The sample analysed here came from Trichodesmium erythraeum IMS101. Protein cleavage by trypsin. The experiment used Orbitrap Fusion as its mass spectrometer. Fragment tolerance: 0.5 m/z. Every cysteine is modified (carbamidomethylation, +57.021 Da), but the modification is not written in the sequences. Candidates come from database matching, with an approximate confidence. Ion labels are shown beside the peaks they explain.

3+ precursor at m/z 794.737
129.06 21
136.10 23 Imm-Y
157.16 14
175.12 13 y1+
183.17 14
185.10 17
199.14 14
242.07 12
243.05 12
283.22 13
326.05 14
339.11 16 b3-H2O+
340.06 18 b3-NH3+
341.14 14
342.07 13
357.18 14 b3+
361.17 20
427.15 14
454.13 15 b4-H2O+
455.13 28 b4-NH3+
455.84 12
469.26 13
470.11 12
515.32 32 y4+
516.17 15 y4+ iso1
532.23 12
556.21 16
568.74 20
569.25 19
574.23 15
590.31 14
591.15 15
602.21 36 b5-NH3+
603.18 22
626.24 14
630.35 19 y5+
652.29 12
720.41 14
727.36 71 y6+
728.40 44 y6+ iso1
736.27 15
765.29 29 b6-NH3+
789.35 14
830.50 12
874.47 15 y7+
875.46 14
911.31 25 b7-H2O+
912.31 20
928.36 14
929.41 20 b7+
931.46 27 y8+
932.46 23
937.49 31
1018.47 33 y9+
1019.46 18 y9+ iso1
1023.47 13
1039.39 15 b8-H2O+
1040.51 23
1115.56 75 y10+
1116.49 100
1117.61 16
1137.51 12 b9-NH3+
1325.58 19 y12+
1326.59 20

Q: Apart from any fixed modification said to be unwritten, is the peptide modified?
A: No modifications to list.

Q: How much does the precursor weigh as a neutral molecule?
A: 2381.189 Da = 3 × (m/z − 1.00728).

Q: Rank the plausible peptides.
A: QPMDFYFKPIPSGFPDNILR
ID confidence: 0.98

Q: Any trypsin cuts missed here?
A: No missed cleavages.

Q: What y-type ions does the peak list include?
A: y1, y4, y5, y6, y7, y8, y9, y10 and y12.

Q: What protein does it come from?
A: N-acyl-D-glucosamine 2-epimerase (Tery_5018, Q10UZ4), residues 536 to 555.